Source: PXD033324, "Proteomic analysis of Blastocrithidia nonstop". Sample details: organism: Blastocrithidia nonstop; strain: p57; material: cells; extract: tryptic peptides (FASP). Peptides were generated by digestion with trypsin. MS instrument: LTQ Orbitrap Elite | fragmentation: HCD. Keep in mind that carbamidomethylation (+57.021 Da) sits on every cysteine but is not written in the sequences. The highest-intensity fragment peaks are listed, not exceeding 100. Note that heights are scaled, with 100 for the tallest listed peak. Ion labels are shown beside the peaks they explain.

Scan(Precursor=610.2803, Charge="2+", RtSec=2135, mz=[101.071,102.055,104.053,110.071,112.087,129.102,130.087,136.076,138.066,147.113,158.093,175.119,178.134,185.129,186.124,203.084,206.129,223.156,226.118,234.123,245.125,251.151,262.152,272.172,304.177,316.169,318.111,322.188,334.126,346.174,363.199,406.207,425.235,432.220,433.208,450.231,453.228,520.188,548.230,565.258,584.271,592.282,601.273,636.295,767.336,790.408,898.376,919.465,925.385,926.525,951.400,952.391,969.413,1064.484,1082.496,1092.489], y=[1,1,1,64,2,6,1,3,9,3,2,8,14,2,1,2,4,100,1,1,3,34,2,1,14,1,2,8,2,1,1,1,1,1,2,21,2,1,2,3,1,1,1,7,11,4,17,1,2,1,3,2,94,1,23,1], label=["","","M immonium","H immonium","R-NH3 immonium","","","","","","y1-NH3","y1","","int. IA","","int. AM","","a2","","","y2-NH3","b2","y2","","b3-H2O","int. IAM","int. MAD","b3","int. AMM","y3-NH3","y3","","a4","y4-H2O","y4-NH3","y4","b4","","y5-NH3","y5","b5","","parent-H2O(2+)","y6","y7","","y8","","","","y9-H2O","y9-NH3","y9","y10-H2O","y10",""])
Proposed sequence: HIAMMADSTSR
Posterior probability: 99%
Formula: C48H82N16O17S2; Theoretical neutral mass: 1218.5485 Da; Explained intensity: 88%; Order taken from the database: none